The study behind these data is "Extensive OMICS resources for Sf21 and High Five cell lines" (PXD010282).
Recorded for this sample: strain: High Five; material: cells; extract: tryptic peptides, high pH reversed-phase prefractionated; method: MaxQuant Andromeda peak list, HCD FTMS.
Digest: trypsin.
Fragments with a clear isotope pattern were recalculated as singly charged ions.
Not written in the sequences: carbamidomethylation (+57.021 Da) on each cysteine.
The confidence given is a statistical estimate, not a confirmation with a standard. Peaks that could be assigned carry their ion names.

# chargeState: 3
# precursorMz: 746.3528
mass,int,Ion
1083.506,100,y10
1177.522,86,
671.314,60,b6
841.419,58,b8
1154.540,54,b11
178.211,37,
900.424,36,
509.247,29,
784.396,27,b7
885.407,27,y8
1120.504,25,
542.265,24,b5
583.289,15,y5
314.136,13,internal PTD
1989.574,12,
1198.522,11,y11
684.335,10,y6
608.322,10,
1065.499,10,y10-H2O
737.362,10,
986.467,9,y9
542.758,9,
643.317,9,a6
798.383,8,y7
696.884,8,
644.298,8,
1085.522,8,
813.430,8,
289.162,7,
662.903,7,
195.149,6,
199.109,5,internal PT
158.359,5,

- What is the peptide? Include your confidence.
  RDGVNELGPTDPTSNTSSAYR
Confidence: 0.99
Other candidates: -

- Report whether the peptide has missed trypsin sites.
  Yes, 1: after R1.

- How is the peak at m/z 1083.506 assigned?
  That's y10 at m/z 1083.506, in other words the last 10 residues (PTSNTSSAYR), charge 1+.

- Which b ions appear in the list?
  b5, b6, b7, b8 and b11.